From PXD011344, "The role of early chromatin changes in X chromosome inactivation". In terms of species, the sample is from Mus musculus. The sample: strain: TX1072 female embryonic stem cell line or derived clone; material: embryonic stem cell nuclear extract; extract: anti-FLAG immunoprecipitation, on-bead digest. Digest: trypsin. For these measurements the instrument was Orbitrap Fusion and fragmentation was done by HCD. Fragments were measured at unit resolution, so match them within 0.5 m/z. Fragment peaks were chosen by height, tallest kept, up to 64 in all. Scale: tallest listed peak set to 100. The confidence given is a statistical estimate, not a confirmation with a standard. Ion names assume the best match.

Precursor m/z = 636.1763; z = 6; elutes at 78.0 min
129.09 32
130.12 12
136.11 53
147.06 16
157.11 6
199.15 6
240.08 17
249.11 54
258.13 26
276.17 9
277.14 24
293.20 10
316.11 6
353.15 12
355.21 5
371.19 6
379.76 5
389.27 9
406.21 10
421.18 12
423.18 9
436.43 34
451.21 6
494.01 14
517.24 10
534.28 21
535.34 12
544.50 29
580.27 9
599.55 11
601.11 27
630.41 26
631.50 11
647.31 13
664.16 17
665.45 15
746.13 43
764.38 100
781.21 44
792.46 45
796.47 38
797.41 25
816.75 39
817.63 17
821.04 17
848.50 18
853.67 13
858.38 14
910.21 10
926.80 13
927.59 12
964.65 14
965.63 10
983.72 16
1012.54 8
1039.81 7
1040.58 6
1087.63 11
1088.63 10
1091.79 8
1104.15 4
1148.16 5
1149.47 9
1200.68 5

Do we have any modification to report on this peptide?
No, nothing to report.

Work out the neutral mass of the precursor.
3811.014 Da; that is (m/z − 1.00728) times 6.

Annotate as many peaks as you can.
ion	m/z
y1	147.06
y2	276.17
y3	389.27
y4	517.24
y5	630.41
y6++	379.76
y7++	436.43
y8++	494.01
y9	1087.63
y9++	544.50
y10	1200.68
y10++	601.11
y11++	665.45
y16++	964.65
b2	277.14
b3	406.21
b4	534.28
b5	647.31
y1-H2O	129.09
y2-H2O	258.13
y3-H2O	371.19
a2	249.11
Imm-Y	136.11
y5 isotope	631.50
y9 isotope	1088.63

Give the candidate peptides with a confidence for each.
LYEQILAENEKLKAQLHDTNMELTDLKLQLEK (99%)

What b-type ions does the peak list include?
b2, b3, b4 and b5.

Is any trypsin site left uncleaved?
Missed cleavage count: 3; located after K11, K13 and K27.

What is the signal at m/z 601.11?
Peak at m/z 601.11, assigned y10++: the last 10 residues (LTDLKLQLEK), charge 2+.